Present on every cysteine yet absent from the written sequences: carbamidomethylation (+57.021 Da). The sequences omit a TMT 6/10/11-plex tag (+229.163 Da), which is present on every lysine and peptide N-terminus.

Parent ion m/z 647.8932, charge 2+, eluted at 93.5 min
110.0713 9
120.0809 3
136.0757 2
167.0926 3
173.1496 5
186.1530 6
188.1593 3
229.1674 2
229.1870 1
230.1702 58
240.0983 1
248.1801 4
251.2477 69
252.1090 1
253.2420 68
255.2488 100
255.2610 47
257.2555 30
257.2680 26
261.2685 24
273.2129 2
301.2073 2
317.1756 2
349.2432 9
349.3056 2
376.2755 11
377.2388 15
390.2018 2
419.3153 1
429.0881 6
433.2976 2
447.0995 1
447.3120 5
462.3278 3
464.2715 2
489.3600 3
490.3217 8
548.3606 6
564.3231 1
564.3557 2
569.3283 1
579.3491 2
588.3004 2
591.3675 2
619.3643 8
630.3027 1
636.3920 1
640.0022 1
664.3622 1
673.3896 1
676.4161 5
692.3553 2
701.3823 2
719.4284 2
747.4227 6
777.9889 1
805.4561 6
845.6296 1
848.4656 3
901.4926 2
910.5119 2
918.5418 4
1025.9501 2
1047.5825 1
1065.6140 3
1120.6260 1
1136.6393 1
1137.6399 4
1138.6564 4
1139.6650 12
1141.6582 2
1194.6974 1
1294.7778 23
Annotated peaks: 376.2755: y1 | 447.3120: y2 | 548.3606: y3 | 676.4161: y4 | 805.4561: y5 | 918.5418: y6 | 377.2388: b1 | 490.3217: b2 | 619.3643: b3 | 747.4227: b4 | 848.4656: b5 | 901.4926: b6-18 | 349.2432: a1 | 462.3278: a2 | 591.3675: a3 | 719.4284: a4 | 1294.7778: precursor | 120.0809: imm. F | 230.1702: tag ion
Peptide matches:
#1 FLEQTAK (confidence 90%)
Formula: C54[13C]8H101N11[15N]2O16
Bonds covered: 6 of 6
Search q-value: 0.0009
Protein match: Ubiquitin carboxyl-terminal hydrolase (A0A3Q2GR27)
Residues: 118-124
Taxon: Cyprinodon variegatus
Neutral mass: 1293.772 Da

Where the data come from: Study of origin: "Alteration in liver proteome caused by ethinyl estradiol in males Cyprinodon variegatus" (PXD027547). Sample organism: Cyprinodon variegatus. Proteolysis was carried out with trypsin. The peptides were measured on LTQ Orbitrap Elite.